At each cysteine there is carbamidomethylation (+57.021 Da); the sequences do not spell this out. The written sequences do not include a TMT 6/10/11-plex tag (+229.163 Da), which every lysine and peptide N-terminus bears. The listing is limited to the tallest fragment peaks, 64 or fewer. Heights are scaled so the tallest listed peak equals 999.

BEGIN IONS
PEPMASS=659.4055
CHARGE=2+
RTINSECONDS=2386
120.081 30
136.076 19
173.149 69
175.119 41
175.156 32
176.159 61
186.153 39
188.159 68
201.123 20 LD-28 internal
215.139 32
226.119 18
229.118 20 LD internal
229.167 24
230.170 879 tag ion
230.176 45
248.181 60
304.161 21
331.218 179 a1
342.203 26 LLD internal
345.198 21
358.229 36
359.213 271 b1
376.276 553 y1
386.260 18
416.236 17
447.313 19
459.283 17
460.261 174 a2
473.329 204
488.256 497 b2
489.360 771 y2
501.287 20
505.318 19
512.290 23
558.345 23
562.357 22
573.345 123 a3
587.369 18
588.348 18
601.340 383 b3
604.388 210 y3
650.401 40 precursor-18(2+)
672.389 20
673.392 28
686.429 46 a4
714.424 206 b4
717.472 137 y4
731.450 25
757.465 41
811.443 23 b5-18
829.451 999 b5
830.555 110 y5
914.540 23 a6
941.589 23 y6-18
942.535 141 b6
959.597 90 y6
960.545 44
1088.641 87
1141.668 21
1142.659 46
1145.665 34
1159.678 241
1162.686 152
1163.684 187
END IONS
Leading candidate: EELLDIK (moderate, 75%); else EELLDLK (very low, 10%); else EELIDLK (very low, 10%)
I/L variants: identical fragment masses.

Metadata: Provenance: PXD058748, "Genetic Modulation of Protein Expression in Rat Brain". The analysed material came from Rattus norvegicus. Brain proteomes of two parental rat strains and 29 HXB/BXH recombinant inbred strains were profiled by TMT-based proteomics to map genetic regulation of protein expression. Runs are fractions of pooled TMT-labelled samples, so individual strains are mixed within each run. Recorded for this sample: material: whole brain. Digestion protease: trypsin. The instrument was Orbitrap Fusion, and the fragmentation method was HCD.